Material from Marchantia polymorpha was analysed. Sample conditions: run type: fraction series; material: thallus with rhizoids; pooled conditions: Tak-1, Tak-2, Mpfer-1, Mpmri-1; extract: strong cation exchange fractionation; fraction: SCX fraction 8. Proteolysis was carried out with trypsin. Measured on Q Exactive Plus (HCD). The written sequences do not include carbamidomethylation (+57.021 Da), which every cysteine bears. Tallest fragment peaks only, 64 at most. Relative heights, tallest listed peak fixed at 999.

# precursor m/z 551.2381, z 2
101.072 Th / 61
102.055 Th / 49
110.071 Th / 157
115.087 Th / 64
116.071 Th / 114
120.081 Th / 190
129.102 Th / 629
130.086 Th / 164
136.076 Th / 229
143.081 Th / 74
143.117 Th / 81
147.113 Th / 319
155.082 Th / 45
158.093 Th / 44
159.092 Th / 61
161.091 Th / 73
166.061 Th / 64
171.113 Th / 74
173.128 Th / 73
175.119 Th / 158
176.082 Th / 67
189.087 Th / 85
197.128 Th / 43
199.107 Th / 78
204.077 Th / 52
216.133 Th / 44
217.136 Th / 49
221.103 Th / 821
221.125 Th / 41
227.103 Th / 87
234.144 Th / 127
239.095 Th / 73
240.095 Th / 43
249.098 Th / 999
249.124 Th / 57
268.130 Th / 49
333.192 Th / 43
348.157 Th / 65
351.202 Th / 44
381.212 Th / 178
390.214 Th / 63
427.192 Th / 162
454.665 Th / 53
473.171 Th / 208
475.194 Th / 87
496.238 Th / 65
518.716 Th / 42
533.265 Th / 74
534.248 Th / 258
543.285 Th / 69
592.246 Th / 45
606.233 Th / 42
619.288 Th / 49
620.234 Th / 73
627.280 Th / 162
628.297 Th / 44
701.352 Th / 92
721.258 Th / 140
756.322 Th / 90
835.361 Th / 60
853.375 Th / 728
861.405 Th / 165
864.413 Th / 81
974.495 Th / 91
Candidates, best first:
* (pyro)-QHPEMDFSK: 0.99
Modifications: cyclisation to pyroglutamate on the N-terminus
Precursor mass error: +1.8 ppm
Matched intensity: 66%
Bond coverage: 7 of 8
From protein: CS domain-containing protein (AXG93_4697s1080, A0A176VQ92)
Protein positions: 336-344
Residues the ladder does not order: Q1-H2
Peak identities: 101.07 (imm Q), 102.06 (imm E), 110.07 (imm H), 120.08 (imm F), 129.10 (y1-H2O), 130.09 (y1-NH3), 147.11 (y1), 199.11 (int(PE-CO)), 216.13 (y2-H2O), 221.10 (a2), 227.10 (int(PE)), 234.14 (y2), 249.10 (b2), 381.21 (y3), 427.19 (y7++), 473.17 (int(PEMD)), 475.19 (b4), 496.24 (y4), 606.23 (b5), 620.23 (int(PEMDF)), 627.28 (y5), 721.26 (b6), 756.32 (y6), 835.36 (y7-H2O), 853.38 (y7)